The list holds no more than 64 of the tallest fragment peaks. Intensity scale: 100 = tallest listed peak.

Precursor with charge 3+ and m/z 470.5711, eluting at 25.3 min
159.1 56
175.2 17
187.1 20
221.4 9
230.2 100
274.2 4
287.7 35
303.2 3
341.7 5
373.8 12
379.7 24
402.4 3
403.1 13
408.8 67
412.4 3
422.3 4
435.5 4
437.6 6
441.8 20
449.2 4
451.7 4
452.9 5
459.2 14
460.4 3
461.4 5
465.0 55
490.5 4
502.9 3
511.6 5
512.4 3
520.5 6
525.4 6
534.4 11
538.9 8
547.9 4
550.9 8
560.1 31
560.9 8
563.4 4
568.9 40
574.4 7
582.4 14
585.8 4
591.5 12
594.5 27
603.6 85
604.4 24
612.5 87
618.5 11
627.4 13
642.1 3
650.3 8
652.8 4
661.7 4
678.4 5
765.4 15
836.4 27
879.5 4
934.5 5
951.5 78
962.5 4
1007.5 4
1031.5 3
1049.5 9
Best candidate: SVSPHRGDDQRR - 0.99
PTMs: none
Chemical formula: C55H92N24O20
Monoisotopic mass: 1408.6920 Da
Mass error: -0.4 ppm
Backbone bonds with an ion: 8 of 11
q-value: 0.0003
Species: Pogona vitticeps
Stretches of unproven order: P4-H5, G7-D8, Q10-R11
Annotated peaks: 230.2 is y3^2+; 612.5 is y10^2+; 951.5 is b9; 408.8 is y10^3+; 159.1 is a2; 465.0 is prec-18^3+; 568.9 is y9^2+; 287.7 is y4^2+; 836.4 is b8; 379.7 is y9^3+; 441.8 is y11^3+; 187.1 is b2; 175.2 is y1; 459.2 is y3; 373.8 is y6^2+; 618.5 is b11^2+; 574.4 is y4; 934.5 is b9-17; 274.2 is b3; 451.7 is y7^2+

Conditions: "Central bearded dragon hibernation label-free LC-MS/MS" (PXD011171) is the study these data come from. organism=Pogona vitticeps. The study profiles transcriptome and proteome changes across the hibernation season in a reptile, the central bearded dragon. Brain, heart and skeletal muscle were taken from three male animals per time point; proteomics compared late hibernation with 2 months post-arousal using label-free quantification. The digesting enzyme was trypsin. Tandem mass spectra were obtained on Orbitrap Fusion Lumos. Fragment tolerance: 0.5 m/z.